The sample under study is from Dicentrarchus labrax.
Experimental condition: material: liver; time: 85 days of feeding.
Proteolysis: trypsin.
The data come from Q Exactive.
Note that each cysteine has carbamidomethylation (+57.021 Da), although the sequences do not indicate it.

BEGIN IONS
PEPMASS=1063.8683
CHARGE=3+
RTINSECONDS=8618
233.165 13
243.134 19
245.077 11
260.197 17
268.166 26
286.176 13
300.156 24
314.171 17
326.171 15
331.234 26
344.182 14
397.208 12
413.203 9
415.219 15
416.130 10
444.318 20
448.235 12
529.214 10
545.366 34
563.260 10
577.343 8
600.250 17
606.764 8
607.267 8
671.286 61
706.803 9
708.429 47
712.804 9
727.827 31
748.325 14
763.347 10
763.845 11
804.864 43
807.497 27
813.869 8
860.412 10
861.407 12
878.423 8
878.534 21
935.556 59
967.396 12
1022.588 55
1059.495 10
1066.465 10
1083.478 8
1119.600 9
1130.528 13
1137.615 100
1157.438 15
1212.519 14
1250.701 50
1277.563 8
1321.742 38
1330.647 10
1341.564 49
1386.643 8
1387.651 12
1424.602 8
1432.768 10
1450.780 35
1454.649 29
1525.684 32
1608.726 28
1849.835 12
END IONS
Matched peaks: 260.197 -> y(2) +LK, 331.234 -> y(3) +A, 444.318 -> y(4) +L, 545.366 -> y(5) +T, 708.429 -> y(6) +Y, 807.497 -> y(7) +V, 878.534 -> y(8) +A, 935.556 -> y(9) +G, 1022.588 -> y(10) +S, 1137.615 -> y(11) +D, 1250.701 -> y(12) +I, 1321.742 -> y(13) +A, 1450.780 -> y(14) +E, 300.156 -> b(3) +LAD, 1083.478 -> b(9), 1212.519 -> b(10) +E, 606.764 -> b(10)++, 1341.564 -> b(11) +E, 671.286 -> b(11)++, 1454.649 -> b(12) +L, 727.827 -> b(12)++, 1525.684 -> b(13) +A, 763.347 -> b(13)++, 813.869 -> b(14)++ +T, 1119.600 -> y(11)-H2O, 1432.768 -> y(14)-H2O, 1277.563 -> b(11)-CH4SO, 1608.726 -> b(14)-H2O, 804.864 -> b(14)-H2O++, 861.407 -> b(15)-H2O++, 243.134 -> internal-EL, 268.166 -> internal-LAT-H2O, 286.176 -> internal-LAT, 314.171 -> internal-ELA, 326.171 -> internal-TIE-H2O, 344.182 -> internal-TIE, 415.219 -> internal-ELAT, 607.267 -> b(10)++ isotope, 763.845 -> b(13)++ isotope
Peptide matches: {"LADLM(ox)EEHQEELATIEAIDSGAVYTLALK": "near certain, 99%"}
PTMs: oxidation on M5
Formula: C139H225N33O50S
Monoisotopic mass: 3188.5799 Da
Explained intensity: 79%
Bonds covered: 20 of 28
Taxon: Dicentrarchus labrax
Neutral mass: 3188.583 Da